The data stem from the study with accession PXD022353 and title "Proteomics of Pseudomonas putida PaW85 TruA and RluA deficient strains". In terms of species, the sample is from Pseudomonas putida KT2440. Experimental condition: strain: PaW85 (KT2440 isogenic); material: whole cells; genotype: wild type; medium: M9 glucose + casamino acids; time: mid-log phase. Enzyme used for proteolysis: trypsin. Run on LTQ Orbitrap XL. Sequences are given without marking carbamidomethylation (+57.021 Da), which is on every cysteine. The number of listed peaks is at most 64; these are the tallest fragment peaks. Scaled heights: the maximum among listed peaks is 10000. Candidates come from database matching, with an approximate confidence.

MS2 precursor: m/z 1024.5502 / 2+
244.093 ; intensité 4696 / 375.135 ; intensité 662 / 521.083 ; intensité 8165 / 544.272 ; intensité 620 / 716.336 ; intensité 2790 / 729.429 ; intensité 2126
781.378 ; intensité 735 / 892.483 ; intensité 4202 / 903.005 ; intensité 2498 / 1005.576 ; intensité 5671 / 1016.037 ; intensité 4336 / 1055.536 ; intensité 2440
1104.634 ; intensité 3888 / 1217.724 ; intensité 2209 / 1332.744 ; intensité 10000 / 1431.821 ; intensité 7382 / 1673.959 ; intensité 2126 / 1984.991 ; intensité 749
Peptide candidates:
  NEMGGKVDLVIYSLASPVR [99%]
Calculated monoisotopic mass: 2047.0772 Da
Mass error: +4.2 ppm
Explained intensity: 81%
Backbone bonds with an ion: 9 of 18
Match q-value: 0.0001
Organism: Pseudomonas putida
Neutral mass: 2047.086 Da
Fragment annotation: 729.43 (y7) | 892.48 (y8) | 1005.58 (y9) | 1104.63 (y10) | 1217.72 (y11) | 1332.74 (y12) | 1431.82 (y13) | 1673.96 (y16) | 903.01 (y17++) | 244.09 (b2) | 375.14 (b3) | 716.34 (b7) | 1016.04 (precursor-NH3++)